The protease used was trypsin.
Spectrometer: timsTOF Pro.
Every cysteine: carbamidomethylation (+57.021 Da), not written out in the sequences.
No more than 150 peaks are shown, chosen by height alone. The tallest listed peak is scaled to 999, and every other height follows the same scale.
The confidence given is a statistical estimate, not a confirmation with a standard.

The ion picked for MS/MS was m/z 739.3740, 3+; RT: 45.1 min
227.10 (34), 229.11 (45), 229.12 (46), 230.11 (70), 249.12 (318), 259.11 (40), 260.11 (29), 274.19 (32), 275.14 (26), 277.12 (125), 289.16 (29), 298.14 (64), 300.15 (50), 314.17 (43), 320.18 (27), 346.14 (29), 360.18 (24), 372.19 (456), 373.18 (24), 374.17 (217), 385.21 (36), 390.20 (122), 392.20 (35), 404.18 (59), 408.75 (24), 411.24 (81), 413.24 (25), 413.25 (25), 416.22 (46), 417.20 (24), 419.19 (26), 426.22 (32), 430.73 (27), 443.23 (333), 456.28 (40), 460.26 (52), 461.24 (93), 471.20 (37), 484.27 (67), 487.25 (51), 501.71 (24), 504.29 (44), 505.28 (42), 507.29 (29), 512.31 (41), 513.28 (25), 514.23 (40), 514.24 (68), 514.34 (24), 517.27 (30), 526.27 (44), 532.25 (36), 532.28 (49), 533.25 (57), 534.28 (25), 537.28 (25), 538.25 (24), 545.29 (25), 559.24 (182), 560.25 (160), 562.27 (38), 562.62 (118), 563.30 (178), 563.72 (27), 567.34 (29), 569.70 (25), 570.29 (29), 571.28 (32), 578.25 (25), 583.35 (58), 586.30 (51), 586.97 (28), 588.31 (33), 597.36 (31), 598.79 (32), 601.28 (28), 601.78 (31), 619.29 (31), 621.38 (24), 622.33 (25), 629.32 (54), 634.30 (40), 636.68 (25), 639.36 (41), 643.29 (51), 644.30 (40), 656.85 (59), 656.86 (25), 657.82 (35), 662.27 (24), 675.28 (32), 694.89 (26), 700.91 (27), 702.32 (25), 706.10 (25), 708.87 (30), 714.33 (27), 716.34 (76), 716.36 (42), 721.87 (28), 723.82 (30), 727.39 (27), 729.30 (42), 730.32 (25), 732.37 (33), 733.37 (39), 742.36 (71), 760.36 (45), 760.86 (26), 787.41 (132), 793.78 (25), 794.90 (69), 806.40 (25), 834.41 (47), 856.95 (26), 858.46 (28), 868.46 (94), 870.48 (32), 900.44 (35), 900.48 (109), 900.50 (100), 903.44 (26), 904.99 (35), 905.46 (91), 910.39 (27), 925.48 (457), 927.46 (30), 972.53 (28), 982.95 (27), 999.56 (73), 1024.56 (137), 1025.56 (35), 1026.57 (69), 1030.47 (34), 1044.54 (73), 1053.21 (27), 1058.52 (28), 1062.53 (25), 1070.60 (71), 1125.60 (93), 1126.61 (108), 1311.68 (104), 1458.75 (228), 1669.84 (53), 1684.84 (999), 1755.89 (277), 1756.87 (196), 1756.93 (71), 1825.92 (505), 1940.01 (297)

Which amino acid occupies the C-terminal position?
Arginine, symbol R.

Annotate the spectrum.
274.19 y2; 411.24 y3; 526.27 y4; 639.36 y5; 320.18 y5 2+; 868.46 y7; 925.48 y8; 1024.56 y9; 1125.60 y10; 563.30 y10 2+; 1311.68 y11; 1458.75 y12; 1684.84 y14; 1755.89 y15; 1940.01 y17; 277.12 b2; 390.20 b3; 461.24 b4; 532.28 b5; 629.32 b6; 905.46 b8; 622.33 y5-NH3; 426.22 y7-NH3 2+; 834.41 y14-NH3 2+; 259.11 b2-H2O; 372.19 b3-H2O; 443.23 b4-H2O; 249.12 a2; 504.29 a5; 733.37 p-H2O 3+; 229.12 int ID; 230.11 int QT; 298.14 int APE; 374.17 int PEF; 560.25 int PEFW; 760.36 int PEFWTV; 1025.56 y9 13C; 1126.61 y10 13C

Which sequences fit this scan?
EFLAAPEFWTVGQTIDHVR
Certainty: firm, 99%
Lower-ranked matches: -